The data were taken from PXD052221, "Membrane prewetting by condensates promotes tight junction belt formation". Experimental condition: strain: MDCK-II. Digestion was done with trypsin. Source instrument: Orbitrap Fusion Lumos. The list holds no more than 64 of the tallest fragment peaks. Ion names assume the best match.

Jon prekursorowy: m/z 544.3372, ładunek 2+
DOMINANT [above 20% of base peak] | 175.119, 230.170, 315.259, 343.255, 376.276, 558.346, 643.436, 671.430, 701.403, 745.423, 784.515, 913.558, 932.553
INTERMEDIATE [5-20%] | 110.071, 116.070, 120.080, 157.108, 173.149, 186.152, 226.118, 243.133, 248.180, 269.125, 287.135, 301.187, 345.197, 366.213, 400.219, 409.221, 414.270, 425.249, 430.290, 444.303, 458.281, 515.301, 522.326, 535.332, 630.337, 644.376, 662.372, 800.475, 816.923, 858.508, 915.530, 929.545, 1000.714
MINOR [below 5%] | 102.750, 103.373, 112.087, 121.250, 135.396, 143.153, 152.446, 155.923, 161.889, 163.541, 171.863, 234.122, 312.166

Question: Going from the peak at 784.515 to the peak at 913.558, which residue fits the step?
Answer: The interval measures 129.043 and matches glutamate (E), residue mass 129.043.

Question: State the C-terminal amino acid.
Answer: It is arginine (R).

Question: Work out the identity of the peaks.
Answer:
mz,ion
175.12,y1
644.38,y6
745.42,y7
343.26,b1
444.30,b2
558.35,b4
671.43,b5
784.52,b6
913.56,b7
157.11,y1-H2O
287.14,y2-NH3
400.22,y3-NH3
315.26,a1
643.44,a5
535.33,parent-H2O(2+)
243.13,internal LE
112.09,immonium R-NH3
230.17,whole tag

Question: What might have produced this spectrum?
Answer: [TMT6plex]-ITGGLLER
Assignment confidence: 0.95

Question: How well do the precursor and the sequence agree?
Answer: Using the theoretical m/z of 544.3373, one obtains an error of -0.1 ppm.